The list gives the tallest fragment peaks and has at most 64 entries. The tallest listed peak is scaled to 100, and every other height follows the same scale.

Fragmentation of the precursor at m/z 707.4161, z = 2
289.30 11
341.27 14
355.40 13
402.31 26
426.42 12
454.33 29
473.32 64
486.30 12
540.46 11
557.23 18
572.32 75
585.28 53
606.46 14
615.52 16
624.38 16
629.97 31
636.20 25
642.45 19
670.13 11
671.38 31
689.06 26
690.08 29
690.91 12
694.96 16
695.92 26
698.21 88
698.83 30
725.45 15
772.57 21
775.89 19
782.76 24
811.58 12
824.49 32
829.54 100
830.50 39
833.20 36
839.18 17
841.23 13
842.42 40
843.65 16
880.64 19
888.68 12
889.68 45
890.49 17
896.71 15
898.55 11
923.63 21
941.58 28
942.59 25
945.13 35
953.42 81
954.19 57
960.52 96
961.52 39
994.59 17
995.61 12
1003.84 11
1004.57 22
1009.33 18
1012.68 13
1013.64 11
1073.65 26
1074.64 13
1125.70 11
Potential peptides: {"VGALLMGTVVAINR": "99%"}
PTMs: none
Formula: C62H112N18O17S
Theoretical neutral mass: 1412.8174 Da
Precursor mass error: +0.2 ppm
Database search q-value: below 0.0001
Neutral mass: 1412.818 Da
Peak identities: 289.30 y2 | 341.27 b4 | 402.31 y3 | 426.42 a5 | 454.33 b5 | 473.32 y4 | 572.32 y5 | 585.28 b6 | 624.38 b7-H2O | 642.45 b7 | 671.38 y6 | 698.21 precursor-H2O++ | 725.45 b8-H2O | 772.57 y7 | 824.49 b9-H2O | 829.54 y8 | 830.50 y8 isotope | 842.42 b9 | 923.63 b10-H2O | 941.58 b10 | 960.52 y9 | 961.52 y9 isotope | 994.59 b11-H2O | 995.61 b11-H2O isotope | 1012.68 b11 | 1073.65 y10 | 1074.64 y10 isotope | 1125.70 b12

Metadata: Species in the dataset: Bathymodiolus thermophilus and Bathymodiolus azoricus. Sample details: material: gill tissue. The protease used was trypsin. Low-resolution MS/MS; allow 0.5 m/z on fragment masses.